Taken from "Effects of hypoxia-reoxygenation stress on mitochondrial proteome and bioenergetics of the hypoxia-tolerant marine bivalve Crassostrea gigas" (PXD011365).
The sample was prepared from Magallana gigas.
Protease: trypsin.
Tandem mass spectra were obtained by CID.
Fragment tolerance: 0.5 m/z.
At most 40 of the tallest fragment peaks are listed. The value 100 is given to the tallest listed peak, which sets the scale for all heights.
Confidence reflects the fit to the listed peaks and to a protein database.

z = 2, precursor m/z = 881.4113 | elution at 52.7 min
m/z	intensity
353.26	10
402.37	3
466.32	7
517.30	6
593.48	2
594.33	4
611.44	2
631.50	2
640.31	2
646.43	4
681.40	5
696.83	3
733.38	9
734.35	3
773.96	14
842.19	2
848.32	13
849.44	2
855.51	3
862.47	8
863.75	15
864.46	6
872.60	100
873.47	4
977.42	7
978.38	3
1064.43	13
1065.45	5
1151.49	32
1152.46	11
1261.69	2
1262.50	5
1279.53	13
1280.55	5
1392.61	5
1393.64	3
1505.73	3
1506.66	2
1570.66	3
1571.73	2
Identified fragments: 402.37 [y3 +QVR], 517.30 [y4 +D], 646.43 [y5 +E], 733.38 [y6 +S], 862.47 [y7 +E], 977.42 [y8 +D], 1064.43 [y9 +S], 1151.49 [y10 +S], 1279.53 [y11 +Q], 640.31 [y11^2], 1392.61 [y12 +L], 696.83 [y12^2], 1505.73 [y13 +L], 611.44 [b5], 1262.50 [y11-NH3], 353.26 [b3-NH3], 466.32 [b4-NH3], 593.48 [b5-H2O], 594.33 [b5-NH3], 681.40 [b6-NH3], 1570.66 [b14-NH3], 872.60 [precursor-H2O^2], 734.35 [y6 M+1], 978.38 [y8 M+1], 1065.45 [y9 M+1], 1152.46 [y10 M+1], 1280.55 [y11 M+1], 1393.64 [y12 M+1], 1506.66 [y13 M+1], 1571.73 [b14-NH3 M+1]
Match: QQLLQSSDESEDQVR - 90%
Elemental formula: C70H116N22O31; Error: -5.5 ppm; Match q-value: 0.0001; Measured neutral mass: 1760.808 Da; Order taken from the database: Q13-R15